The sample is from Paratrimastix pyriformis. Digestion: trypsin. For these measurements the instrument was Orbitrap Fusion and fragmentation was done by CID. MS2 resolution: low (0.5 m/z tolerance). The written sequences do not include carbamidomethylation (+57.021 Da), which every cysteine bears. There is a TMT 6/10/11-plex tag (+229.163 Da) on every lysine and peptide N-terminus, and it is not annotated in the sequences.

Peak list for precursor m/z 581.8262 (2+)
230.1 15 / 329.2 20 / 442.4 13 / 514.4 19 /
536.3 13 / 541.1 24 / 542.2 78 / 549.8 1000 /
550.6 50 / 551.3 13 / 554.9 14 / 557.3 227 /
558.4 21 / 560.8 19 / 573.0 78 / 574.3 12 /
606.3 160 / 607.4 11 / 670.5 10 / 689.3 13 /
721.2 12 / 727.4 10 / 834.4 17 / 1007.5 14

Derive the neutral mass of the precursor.
By the relation M = (m/z − 1.00728) × 2, M is 1161.638 Da.

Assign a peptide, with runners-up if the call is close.
VLDLGM[Oxidation]NR
Probability correct: 99%

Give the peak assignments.
b1 at 329.2, b2 at 442.4, b3 at 557.3, b3 13C at 558.4, precursor-H2O++ at 573.0, y5 at 606.3, y5 13C at 607.4, b4 at 670.5, b5 at 727.4

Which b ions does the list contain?
b1, b2, b3, b4 and b5.